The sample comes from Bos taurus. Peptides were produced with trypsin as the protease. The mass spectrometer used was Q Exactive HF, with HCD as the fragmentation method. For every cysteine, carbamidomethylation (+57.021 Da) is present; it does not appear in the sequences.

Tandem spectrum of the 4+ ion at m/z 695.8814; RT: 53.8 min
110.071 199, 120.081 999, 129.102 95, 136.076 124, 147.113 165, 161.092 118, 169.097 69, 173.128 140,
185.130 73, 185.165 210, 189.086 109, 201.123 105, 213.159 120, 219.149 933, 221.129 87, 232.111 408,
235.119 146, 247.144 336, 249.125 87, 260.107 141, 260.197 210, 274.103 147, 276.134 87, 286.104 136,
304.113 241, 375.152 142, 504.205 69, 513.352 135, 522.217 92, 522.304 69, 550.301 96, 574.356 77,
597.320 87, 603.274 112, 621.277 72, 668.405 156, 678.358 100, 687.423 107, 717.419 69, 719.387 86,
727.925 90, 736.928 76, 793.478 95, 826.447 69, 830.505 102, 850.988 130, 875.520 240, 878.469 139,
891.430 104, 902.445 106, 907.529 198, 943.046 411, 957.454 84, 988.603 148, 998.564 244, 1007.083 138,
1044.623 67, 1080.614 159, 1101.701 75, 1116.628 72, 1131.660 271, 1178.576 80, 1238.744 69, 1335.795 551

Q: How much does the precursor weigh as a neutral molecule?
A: Taking the proton mass 1.00728 off the m/z and then multiplying by 4 gives 2779.496 Da.

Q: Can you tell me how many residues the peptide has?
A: Peptide length = 25 residues.

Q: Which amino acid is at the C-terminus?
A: Lysine (K).

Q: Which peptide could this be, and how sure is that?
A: VFTSDAFQALDLHPHLISTINTVLK
Chance of being right: 99%
Next best: nothing close

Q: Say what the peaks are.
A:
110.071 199 Imm-H, 120.081 999 Imm-F, 129.102 95 y1-18, 136.076 124 none, 147.113 165 y1, 161.092 118 TS-28 internal, 169.097 69 none, 173.128 140 IS-28 internal,
185.130 73 AL internal, 185.165 210 VL-28 internal, 189.086 109 TS internal, 201.123 105 IS internal, 213.159 120 VL internal, 219.149 933 a2, 221.129 87 FT-28 internal, 232.111 408 none,
235.119 146 HP internal, 247.144 336 b2, 249.125 87 FT internal, 260.107 141 none, 260.197 210 y2, 274.103 147 SDA internal, 276.134 87 FQ internal, 286.104 136 TSD-18 internal,
304.113 241 TSD internal, 375.152 142 TSDA internal, 504.205 69 none, 513.352 135 none, 522.217 92 none, 522.304 69 none, 550.301 96 none, 574.356 77 y5,
597.320 87 none, 603.274 112 b6-18, 621.277 72 none, 668.405 156 y12^2, 678.358 100 none, 687.423 107 none, 717.419 69 none, 719.387 86 none,
727.925 90 y13-18^2, 736.928 76 y13^2, 793.478 95 y14^2, 826.447 69 none, 830.505 102 none, 850.988 130 y15^2, 875.520 240 y8, 878.469 139 none,
891.430 104 none, 902.445 106 none, 907.529 198 y16^2, 943.046 411 y17^2, 957.454 84 none, 988.603 148 y9, 998.564 244 y18-17^2, 1007.083 138 y18^2,
1044.623 67 none, 1080.614 159 y19^2, 1101.701 75 y10, 1116.628 72 none, 1131.660 271 none, 1178.576 80 none, 1238.744 69 y11, 1335.795 551 y12

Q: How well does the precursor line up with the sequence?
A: Against the calculated m/z of 695.8800, the error is +2.0 ppm.

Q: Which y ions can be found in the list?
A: y1, y2, y5, y8, y9, y10, y11, y12, y13, y14, y15, y16, y17, y18 and y19.

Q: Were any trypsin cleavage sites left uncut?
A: No site was missed.

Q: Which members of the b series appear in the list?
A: b2.